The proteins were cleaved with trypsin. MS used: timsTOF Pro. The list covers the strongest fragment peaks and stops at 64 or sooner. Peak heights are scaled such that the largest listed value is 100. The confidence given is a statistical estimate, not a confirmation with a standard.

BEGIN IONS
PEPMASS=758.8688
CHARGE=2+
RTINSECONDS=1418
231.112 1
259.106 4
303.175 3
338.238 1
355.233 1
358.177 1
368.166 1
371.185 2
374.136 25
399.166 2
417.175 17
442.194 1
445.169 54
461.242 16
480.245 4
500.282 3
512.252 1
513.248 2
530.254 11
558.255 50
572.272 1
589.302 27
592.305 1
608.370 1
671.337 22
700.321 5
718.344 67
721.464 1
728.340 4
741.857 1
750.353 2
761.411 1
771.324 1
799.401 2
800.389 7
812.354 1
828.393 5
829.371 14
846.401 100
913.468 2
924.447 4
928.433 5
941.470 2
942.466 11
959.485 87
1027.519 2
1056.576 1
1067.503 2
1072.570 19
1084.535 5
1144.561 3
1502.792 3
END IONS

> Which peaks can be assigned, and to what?
303.175 -> y2 +QR, 461.242 -> y4 +SA, 589.302 -> y5 +Q, 718.344 -> y6 +E, 846.401 -> y7 +Q, 959.485 -> y8 +L, 480.245 -> y8++, 1072.570 -> y9 +L, 259.106 -> b2 +[Gln->pyro-Glu]-QF, 374.136 -> b3 +D, 445.169 -> b4 +A, 558.255 -> b5 +L, 671.337 -> b6 +L, 799.401 -> b7 +Q, 928.433 -> b8 +E, 572.272 -> y5-NH3, 828.393 -> y7-H2O, 829.371 -> y7-NH3, 941.470 -> y8-H2O, 942.466 -> y8-NH3, 231.112 -> a2, 417.175 -> a4, 530.254 -> a5, 750.353 -> p-NH3++, 355.233 -> LLQ internal

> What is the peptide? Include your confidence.
1. [Gln->pyro-Glu]-QFDALLQEQSAQR - 99%

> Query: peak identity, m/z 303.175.
You are looking at y2 at m/z 303.175, which corresponds to the last 2 residues (QR), charge 1+.